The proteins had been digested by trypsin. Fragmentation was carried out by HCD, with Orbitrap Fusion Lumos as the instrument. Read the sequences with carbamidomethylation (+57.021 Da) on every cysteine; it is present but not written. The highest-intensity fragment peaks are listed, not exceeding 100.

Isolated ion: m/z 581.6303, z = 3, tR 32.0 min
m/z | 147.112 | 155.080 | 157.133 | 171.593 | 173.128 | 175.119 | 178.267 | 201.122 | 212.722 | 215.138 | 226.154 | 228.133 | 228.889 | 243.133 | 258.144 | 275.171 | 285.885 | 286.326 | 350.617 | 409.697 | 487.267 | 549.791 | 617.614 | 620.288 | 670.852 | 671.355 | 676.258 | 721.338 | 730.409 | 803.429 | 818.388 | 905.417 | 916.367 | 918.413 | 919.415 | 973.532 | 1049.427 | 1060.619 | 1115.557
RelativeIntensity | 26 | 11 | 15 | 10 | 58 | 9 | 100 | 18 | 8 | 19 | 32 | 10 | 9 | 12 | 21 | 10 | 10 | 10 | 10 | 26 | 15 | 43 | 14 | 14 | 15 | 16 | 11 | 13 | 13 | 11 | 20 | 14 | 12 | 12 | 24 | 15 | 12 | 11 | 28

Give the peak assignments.
y1 147.112
y6 620.288
y7 721.338
y8 818.388
y8++ 409.697
y9 905.417
y11 1115.557
y13++ 670.852
b2 201.122
a2 173.128
y13++ 13C 671.355

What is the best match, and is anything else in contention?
{"SLSDPKPLSPTAEDSAK": "secure, 99%"}

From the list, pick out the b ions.
b2.